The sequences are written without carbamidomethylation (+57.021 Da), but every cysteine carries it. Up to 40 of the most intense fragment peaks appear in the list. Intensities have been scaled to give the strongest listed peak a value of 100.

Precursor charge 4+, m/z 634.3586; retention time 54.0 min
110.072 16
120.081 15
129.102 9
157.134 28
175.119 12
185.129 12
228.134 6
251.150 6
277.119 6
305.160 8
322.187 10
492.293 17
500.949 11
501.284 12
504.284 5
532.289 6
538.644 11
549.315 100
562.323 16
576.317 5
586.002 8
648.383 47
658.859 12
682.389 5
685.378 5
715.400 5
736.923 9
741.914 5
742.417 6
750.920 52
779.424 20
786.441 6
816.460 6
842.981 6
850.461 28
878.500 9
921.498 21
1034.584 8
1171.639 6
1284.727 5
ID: ALFEKVQPTHVIHLAAMVGGLFR, near certain
Modified residues: none
Error: +2.4 ppm
Explained intensity: 93%
Bond coverage: 14 of 22
From protein: GDP-L-fucose synthase (GFUS, Q13630)
Observed mass: 2533.405 Da
Peak identities: 110.072 is imm H | 120.081 is imm F | 157.134 is a2 | 175.119 is y1 | 185.129 is b2 | 228.134 is int(VQ) | 251.150 is int(IH) | 277.119 is int(FE) | 305.160 is y2-17 | 322.187 is y2 | 492.293 is y4 | 500.949 is b13^3 | 501.284 is b13^3 M+1 | 504.284 is int(FEKV) | 532.289 is y5-17 | 538.644 is b14^3 | 549.315 is y5 | 562.323 is b15^3 | 576.317 is b10^2 | 586.002 is b16^3 | 648.383 is y6 | 682.389 is b12^2 | 685.378 is int(PTHVIH) | 741.914 is b13-18^2 | 742.417 is b13-18^2 M+1 | 750.920 is b13^2 | 779.424 is y7 | 816.460 is b7 | 842.981 is b15^2 | 850.461 is y8 | 878.500 is b16^2 | 921.498 is y9 | 1034.584 is y10 | 1171.639 is y11 | 1284.727 is y12

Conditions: The specimen is from Homo sapiens. The sample was digested using trypsin. Ions fragmented via HCD.